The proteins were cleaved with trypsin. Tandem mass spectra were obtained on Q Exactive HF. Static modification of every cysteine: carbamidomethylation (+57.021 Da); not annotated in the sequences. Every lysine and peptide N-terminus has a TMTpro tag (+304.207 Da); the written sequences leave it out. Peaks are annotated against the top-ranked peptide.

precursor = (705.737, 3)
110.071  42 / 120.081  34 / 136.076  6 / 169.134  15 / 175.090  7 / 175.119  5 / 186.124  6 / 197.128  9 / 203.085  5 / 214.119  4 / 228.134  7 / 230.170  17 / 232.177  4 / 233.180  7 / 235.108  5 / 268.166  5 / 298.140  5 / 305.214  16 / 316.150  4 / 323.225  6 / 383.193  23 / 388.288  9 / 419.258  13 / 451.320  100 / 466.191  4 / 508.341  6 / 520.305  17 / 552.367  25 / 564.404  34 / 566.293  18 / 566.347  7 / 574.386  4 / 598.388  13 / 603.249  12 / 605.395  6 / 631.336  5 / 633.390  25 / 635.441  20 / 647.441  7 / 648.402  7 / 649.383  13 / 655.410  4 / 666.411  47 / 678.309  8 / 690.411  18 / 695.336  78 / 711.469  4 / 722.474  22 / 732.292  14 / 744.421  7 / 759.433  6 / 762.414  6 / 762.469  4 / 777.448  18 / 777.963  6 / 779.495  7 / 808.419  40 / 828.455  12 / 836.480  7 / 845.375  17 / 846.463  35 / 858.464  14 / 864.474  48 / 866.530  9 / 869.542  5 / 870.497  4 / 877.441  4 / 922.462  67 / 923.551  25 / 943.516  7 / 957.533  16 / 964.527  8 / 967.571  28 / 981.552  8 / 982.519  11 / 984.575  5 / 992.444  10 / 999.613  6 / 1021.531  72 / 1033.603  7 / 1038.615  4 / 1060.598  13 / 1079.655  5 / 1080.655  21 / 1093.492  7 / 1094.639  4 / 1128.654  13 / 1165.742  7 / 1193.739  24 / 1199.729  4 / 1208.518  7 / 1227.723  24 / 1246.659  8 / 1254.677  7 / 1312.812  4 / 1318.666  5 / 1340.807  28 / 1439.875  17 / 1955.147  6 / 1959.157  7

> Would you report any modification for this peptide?
None to report.

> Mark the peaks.
451.320 = y_1 +K | 564.404 = y_2 +I | 635.441 = y_3 +A | 722.474 = y_4 +S | 869.542 = y_5 +F | 984.575 = y_6 +D | 419.258 = b_1 +N | 520.305 = b_2 +T | 633.390 = b_3 +I | 690.411 = b_4 +G | 777.448 = b_5 +S | 864.474 = b_6 +S | 1060.598 = b_8 +PV | 1246.659 = b_10 +AD | 759.433 = b_5-H2O | 846.463 = b_6-H2O | 943.516 = b_7-H2O | 605.395 = a_3 | 836.480 = a_6 | 268.166 = internal-PVA | 383.193 = internal-PVAD | 120.081 = Imm-F | 305.214 = cleaved tag

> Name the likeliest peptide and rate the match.
  NTIGSSPVADFSAIK (prob. 99%)

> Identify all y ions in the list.
y1, y2, y3, y4, y5 and y6.

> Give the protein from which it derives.
Epidermal growth factor receptor pathway substrate 15 (Eps15, A0A8I5YC99), residues 355 to 369.